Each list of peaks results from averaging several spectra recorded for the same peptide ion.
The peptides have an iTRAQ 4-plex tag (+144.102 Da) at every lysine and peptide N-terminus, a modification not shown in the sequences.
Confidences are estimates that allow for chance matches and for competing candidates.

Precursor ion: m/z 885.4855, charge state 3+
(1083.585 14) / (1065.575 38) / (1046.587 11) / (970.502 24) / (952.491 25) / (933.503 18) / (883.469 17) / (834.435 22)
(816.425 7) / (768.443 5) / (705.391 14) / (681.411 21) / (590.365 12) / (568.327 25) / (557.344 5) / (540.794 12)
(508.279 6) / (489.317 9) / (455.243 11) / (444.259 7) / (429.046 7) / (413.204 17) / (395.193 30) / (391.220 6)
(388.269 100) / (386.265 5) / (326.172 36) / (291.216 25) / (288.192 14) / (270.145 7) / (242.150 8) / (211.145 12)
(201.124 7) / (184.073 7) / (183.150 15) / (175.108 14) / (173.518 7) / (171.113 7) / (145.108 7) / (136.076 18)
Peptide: YFILSDSLPLDSLLVEDTTPK, confident
Mods: only the fixed ones
Explained intensity: 78%
Annotated peaks:
  136.076 immonium Y
  145.108 tag ion
  183.150 LP-CO internal
  201.124 LS internal
  211.145 LP internal
  291.216 y1
  326.172 PLD internal
  388.269 y2
  413.204 DSLP internal
  455.243 b2
  489.317 y3
  568.327 b3
  590.365 y4
  681.411 b4
  705.391 y5
  768.443 b5
  816.425 y6-H2O
  834.435 y6
  883.469 b6
  933.503 y7
  952.491 b7-H2O
  970.502 b7
  1046.587 y8
  1065.575 b8-H2O
  1083.585 b8

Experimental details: Taxonomy: Plasmodium falciparum. Peptides were fragmented with HCD.